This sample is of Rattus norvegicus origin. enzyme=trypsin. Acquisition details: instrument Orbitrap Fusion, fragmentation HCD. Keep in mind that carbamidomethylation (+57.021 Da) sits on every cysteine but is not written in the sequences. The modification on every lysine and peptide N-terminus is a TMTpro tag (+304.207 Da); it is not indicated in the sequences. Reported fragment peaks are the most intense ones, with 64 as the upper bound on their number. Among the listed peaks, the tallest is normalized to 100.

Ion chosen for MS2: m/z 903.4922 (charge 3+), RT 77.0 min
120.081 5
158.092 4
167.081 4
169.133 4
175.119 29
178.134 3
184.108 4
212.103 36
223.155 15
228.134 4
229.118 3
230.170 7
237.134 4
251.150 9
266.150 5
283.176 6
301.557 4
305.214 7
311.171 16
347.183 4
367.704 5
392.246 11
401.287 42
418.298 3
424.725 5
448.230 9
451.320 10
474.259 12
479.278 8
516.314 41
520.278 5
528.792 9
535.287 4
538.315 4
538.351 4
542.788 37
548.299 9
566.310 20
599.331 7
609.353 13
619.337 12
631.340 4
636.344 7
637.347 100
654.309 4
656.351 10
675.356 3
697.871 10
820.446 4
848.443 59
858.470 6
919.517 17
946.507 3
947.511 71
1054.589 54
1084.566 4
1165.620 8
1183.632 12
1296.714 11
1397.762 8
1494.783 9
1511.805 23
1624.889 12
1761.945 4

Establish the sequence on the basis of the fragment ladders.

The neutral mass calculated from the precursor m/z 903.4922 and charge 3+ is 2707.455 Da.

From a start of water plus a proton (19.018), the y ions read from the C-terminal end:
y1 175.119: +156.101 = R
y3 401.287: +226.168 = possibly L/I + L/I
y4 516.314: +115.027 = D
y5 631.340: +115.026 = D
y7 858.470: +227.130 = a gap, perhaps A + R, or L/I + N, or Q + V
y9 1054.589: +196.119 = a gap, perhaps P + V
y10 1183.632: +129.043 = E
y11 1296.714: +113.082 = L/I
y12 1397.762: +101.048 = T
y13 1511.805: +114.043 = N
y14 1624.889: +113.084 = L/I
y15 1761.945: +137.056 = H
Delta mass, final y ion to intact peptide (MH+): 946.52 = a gap, left open

b ions, from the N-terminus, starting at a proton (1.007):
b1 392.246: +391.239 = S with the terminal +304.21
b2 479.278: +87.032 = S
b3 566.310: +87.032 = S
b4 637.347: +71.037 = A
b6 848.443: +211.096 = a gap, perhaps N + P
b7 947.511: +99.068 = V
b8 1084.566: +137.055 = H

What the steps support is SSSA[211.096]VHLNTLE[196.119][227.130]DD[226.168]R; they leave the rest open. Mass does not tell L from I, so L stands for either.

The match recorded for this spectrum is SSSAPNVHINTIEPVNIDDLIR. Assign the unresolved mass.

211.096 = PN (calculated 211.096)
196.119 = PV (calculated 196.121)
227.130 = NI (calculated 227.127)
226.168 = LI (calculated 226.168)
Calculated mass 2707.447 Da; observed 2707.455 Da.

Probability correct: 99%
Peak assignments: 158.092 [y1-NH3]; 175.119 [y1]; 184.108 [int. PN-CO]; 212.103 [int. PN]; 223.155 [int. HI-CO]; 228.134 [int. IN]; 229.118 [int. ID]; 237.134 [int. VH]; 251.150 [int. HI]; 305.214 [tag ion]; 311.171 [int. PNV]; 392.246 [b1]; 401.287 [y3]; 448.230 [int. PNVH]; 479.278 [b2]; 516.314 [y4]; 538.315 [a3]; 542.788 [b8²⁺]; 548.299 [b3-H2O]; 566.310 [b3]; 599.331 [b9²⁺]; 609.353 [a4]; 619.337 [b4-H2O]; 631.340 [y5]; 637.347 [b4]; 654.309 [int. PVNIDD]; 656.351 [b10²⁺]; 675.356 [int. PNVHIN]; 697.871 [b11-H2O²⁺]; 820.446 [a6]; 848.443 [b6]; 858.470 [y7]; 919.517 [a7]; 947.511 [b7]; 1054.589 [y9]; 1084.566 [b8]; 1165.620 [y10-H2O]; 1183.632 [y10]; 1296.714 [y11]; 1397.762 [y12]; 1494.783 [y13-NH3]; 1511.805 [y13]; 1624.889 [y14]; 1761.945 [y15]